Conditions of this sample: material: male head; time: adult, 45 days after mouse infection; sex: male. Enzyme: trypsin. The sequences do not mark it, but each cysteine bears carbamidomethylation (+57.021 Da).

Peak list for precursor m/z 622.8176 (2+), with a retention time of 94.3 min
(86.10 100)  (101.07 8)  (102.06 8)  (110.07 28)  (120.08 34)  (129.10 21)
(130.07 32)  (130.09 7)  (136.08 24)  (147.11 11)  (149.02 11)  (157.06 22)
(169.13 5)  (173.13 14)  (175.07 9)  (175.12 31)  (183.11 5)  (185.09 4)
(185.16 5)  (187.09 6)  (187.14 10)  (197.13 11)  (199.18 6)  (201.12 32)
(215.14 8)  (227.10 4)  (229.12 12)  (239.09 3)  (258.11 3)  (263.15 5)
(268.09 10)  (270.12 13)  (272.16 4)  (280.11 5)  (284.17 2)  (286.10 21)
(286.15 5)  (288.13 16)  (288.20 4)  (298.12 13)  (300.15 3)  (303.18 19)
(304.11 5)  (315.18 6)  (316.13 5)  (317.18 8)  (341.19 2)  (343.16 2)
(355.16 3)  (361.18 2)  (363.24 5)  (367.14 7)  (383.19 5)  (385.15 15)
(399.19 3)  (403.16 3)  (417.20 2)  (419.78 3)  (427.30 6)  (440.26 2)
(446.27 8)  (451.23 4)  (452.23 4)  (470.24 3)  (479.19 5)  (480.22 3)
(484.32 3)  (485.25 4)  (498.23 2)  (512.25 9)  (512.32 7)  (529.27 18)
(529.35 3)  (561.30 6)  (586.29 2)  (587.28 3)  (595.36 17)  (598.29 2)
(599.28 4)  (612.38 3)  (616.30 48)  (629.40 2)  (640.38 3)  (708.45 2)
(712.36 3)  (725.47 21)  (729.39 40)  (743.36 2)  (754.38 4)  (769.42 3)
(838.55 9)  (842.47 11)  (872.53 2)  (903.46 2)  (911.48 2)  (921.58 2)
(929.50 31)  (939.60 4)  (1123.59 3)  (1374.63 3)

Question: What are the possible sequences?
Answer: EWSLISPEQR (confident, 99%)

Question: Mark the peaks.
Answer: 86.10 = imm. L/I, 616.30 = y5, 729.39 = y6, 929.50 = y8, 175.12 = y1, 303.18 = y2, 529.27 = y4, 288.13 = a2, 385.15 = b3-H2O, 298.12 = b2-H2O, 842.47 = y7, 512.25 = y4-NH3, 102.06 = a1, 101.07 = imm. Q, 286.15 = y2-NH3, 316.13 = b2, 599.28 = y5-NH3, 712.36 = y6-NH3, 355.16 = internal-PEQ, 403.16 = b3, 498.23 = b4-H2O